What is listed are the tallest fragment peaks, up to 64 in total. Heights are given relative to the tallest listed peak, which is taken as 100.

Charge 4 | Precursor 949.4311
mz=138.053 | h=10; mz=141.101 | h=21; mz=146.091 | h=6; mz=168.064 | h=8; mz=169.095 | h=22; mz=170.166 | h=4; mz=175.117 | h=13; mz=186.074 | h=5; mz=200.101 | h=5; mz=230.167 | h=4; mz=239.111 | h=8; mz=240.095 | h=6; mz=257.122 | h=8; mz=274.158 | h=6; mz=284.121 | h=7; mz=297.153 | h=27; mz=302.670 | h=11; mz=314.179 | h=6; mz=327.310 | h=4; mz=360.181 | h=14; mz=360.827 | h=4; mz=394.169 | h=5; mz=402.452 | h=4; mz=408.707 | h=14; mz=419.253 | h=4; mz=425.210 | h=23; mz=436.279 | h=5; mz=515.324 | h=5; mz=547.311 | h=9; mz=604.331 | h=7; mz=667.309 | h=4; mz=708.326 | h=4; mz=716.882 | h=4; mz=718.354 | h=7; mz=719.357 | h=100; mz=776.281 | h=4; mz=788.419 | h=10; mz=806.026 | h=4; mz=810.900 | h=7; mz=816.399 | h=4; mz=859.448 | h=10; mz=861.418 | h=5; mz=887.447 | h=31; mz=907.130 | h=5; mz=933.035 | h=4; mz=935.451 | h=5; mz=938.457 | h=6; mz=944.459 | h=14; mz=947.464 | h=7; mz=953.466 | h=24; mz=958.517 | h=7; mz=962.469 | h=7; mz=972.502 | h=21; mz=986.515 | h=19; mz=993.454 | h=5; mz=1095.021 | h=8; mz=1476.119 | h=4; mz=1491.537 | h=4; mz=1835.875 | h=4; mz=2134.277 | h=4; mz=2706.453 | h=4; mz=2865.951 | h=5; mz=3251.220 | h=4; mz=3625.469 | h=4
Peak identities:
* 175.117 = y1
* 284.121 = DPA internal
* 297.153 = PAQ internal
* 419.253 = b2
* 425.210 = PAQQ internal
* 515.324 = y4
* 547.311 = b3
* 604.331 = b4
* 719.357 = b5
* 788.419 = y7
* 859.448 = a7
* 887.447 = b7
* 958.517 = a8
* 972.502 = y9
* 986.515 = b8
Proposed peptide: (+304.21)-GGQGDPAVPAQQPADPST(+79.97)PERQSS(+79.97)PSGSEQLVR 35% / (+304.21)-GGQGDPAVPAQQPADPSTPERQS(+79.97)S(+79.97)PSGSEQLVR 25% / (+304.21)-GGQGDPAVPAQQPADPS(+79.97)TPERQSS(+79.97)PSGSEQLVR 15% / (+304.21)-GGQGDPAVPAQQPADPST(+79.97)PERQS(+79.97)SPSGSEQLVR 5%

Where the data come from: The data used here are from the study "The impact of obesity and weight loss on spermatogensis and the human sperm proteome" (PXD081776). Sample origin: Homo sapiens. Proteolysis was carried out with trypsin. Note that the data were acquired on Q Exactive with HCD fragmentation.